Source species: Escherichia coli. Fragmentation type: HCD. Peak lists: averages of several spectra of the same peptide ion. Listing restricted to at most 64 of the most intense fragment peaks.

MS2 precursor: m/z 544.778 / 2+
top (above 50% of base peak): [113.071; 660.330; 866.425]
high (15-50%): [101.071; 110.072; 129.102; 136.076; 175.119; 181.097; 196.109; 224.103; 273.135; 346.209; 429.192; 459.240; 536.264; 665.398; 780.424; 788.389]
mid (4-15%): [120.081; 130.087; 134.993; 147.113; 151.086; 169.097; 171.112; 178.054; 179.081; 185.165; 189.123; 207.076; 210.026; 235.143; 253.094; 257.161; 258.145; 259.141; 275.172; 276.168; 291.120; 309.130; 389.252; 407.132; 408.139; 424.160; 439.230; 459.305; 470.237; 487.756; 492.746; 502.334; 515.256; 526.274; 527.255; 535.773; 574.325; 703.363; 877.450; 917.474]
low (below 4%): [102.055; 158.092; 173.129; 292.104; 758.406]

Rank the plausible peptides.
NGHDYIITR [99%]

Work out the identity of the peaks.
imm(H) at 110.072, imm(Y) at 136.076, y1-NH3 at 158.092, y1 at 175.119, y2-NH3 at 259.141, y2 at 276.168, b3-H2O at 291.120, b3-NH3 at 292.104, b3 at 309.130, y3 at 389.252, b4-NH3 at 407.132, b4 at 424.160, y7(2+) at 459.240, y8(2+) at 487.756, y4 at 502.334, p-H2O(2+) at 535.773, p-NH3(2+) at 536.264, y5 at 665.398, y6 at 780.424, y7 at 917.474

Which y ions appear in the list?
y1, y2, y3, y4, y5, y6, y7 and y8.

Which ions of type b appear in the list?
b3 and b4.